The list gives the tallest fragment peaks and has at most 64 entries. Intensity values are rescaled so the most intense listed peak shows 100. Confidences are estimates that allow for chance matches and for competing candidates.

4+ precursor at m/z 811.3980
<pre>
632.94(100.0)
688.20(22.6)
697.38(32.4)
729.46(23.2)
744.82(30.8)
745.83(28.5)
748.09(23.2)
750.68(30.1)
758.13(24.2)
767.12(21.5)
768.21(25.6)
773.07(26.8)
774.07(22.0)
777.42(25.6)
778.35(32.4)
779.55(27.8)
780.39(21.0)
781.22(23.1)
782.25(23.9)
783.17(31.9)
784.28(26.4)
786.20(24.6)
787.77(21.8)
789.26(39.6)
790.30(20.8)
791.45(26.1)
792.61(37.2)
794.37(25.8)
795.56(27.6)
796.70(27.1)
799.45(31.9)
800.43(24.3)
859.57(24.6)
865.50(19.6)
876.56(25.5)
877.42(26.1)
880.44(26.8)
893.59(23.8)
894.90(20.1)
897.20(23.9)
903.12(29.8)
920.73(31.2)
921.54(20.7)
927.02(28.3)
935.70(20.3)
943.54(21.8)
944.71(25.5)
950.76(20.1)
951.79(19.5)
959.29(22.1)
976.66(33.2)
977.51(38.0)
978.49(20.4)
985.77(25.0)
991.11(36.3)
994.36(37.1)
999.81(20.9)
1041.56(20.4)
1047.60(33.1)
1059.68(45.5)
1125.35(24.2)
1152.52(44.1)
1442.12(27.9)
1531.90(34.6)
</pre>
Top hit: YSGKDGNNTQLSKTEFLSFMNTELAAFTK (90%)
Elemental formula: C143H220N36O48S
Calculated mass: 3241.5601 Da
Bonds covered: 5 of 28
Precursor neutral mass: 3241.563 Da
Interpreted peaks: b13++ = 697.38; b14++ = 748.09; b20+++ = 750.68; y8 = 880.44; y9 = 994.36; b19++ = 1059.68; b20++ or y10 = 1125.35

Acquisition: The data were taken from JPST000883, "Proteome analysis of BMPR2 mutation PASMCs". The sample was prepared from Mus musculus. Experimental condition: material: pulmonary artery smooth muscle cells; genotype: BMPR2 mutant, PERK conditional knockout; treatment: hypoxia. Proteolysis was carried out with trypsin. Instrument for these spectra: Orbitrap Fusion ETD. Expect fragment mass errors of up to 0.5 m/z.